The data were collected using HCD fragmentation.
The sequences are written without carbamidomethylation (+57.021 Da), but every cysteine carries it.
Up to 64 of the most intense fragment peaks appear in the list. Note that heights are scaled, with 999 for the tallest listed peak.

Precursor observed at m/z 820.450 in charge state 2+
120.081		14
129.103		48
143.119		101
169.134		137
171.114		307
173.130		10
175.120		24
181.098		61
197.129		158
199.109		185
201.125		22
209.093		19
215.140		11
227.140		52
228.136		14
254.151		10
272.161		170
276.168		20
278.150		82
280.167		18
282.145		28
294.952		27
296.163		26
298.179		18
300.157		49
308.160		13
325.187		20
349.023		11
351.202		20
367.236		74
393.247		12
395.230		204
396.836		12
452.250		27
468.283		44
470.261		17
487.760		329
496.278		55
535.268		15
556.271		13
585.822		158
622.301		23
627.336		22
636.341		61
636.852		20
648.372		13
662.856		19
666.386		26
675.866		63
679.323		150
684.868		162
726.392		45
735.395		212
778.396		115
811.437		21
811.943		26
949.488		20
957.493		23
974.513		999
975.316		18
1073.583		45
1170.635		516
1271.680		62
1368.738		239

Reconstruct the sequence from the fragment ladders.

The precursor is at m/z 820.450, its charge is 2+, and its neutral mass is 1638.885 Da.

For the y series, read from the C-terminus and start from water plus a proton (19.018):
y1 175.120: +156.102 = R
y2 276.168: +101.048 = T
y4 535.268: +259.100 = a gap (could be C(+57.02) + V, or M + Q, in either order)
y5 622.301: +87.033 = S
y6 679.323: +57.022 = G
y7 778.396: +99.073 = V
y9 974.513: +196.117 = a gap (could be P + V, in either order)
y10 1073.583: +99.070 = V
y11 1170.635: +97.052 = P
y12 1271.680: +101.045 = T
y13 1368.738: +97.058 = P
From the final y ion to the whole peptide (MH+): 271.15 = an unresolved gap

b ladder (N-terminus first), start = proton (1.007):
b2 171.114: +170.107 = a gap (could be A + V, or G + L/I, in either order)
b3 272.161: +101.047 = T
b5 470.261: +198.100 = a gap (could be P + T, in either order)
b7 666.386: +196.125 = a gap (could be P + V, in either order)

These steps get as far as [170.107]TPTPV[196.117]VGS[259.100]TR, leaving the gaps open.

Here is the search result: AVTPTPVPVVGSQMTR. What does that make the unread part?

AV accounts for the 170.107 gap (calc. 170.106).
PV accounts for the 196.117 gap (calc. 196.121).
QM accounts for the 259.100 gap (calc. 259.099).
Peptide mass: 1638.876 Da (calculated).

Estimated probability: 99%
Peak labels: 175.120: y1 | 276.168: y2 | 535.268: y4 | 622.301: y5 | 679.323: y6 | 778.396: y7 | 974.513: y9 | 487.760: y9 2+ | 1073.583: y10 | 1170.635: y11 | 585.822: y11 2+ | 1271.680: y12 | 636.341: y12 2+ | 1368.738: y13 | 684.868: y13 2+ | 735.395: y14 2+ | 171.114: b2 | 272.161: b3 | 470.261: b5 | 666.386: b7 | 957.493: y9-NH3 | 627.336: y12-H2O 2+ | 675.866: y13-H2O 2+ | 726.392: y14-H2O 2+ | 254.151: b3-H2O | 351.202: b4-H2O | 452.250: b5-H2O | 648.372: b7-H2O | 143.119: a2 | 811.437: prec-H2O 2+ | 811.943: prec-NH3 2+ | 169.134: PV-CO internal | 173.130: VT-CO internal | 181.098: TP-H2O internal | 197.129: PV internal | 199.109: TP internal | 201.125: VT internal | 278.150: PTP-H2O internal | 280.167: VTP-H2O internal | 282.145: TPT-H2O internal | 296.163: PTP internal | 298.179: VTP internal | 300.157: TPT internal | 395.230: PTPV internal